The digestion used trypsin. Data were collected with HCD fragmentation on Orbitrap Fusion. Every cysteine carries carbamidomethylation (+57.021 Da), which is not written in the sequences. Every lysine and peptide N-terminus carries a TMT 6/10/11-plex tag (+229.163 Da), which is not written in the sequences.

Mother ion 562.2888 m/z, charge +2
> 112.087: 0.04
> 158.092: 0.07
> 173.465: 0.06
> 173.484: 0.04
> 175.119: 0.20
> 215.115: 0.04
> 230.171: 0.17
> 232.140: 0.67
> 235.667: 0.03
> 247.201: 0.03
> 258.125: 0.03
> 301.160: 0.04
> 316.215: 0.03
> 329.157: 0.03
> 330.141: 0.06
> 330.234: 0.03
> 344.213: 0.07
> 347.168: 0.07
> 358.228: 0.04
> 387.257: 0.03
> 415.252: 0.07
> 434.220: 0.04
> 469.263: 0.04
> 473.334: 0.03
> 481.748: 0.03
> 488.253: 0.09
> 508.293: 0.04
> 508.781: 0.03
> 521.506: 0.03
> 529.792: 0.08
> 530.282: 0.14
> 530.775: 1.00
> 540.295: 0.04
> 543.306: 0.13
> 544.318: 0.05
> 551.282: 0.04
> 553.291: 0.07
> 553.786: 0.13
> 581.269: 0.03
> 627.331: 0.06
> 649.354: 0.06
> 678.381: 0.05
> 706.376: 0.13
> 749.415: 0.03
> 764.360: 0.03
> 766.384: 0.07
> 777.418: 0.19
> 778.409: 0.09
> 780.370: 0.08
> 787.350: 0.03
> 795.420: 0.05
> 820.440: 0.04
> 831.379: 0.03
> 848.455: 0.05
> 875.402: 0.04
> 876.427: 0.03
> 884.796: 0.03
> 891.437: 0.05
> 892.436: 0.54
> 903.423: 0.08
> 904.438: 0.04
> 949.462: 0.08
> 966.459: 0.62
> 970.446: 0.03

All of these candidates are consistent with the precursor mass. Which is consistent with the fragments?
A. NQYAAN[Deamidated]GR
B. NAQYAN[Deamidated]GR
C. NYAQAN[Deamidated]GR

B (NAQYAN[Deamidated]GR). Number of matched b and y ions: 9 for A, 12 for B and 9 for C.

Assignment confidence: 99%
Explained peaks: Imm-R-17 112.09, y1-17 158.09, y1 175.12, y2-17 215.12, whole tag 230.17, y2 232.14, a1 316.22, y3-18 329.16, y3-17 330.14, b1 344.21, y3 347.17, a2 387.26, b2 415.25, b3 543.31, precursor-18(2+) 553.29, y5 581.27, a4 678.38, b4 706.38, a5 749.42, b5 777.42, y7 780.37, b6-17 875.40, b6 892.44, b7 949.46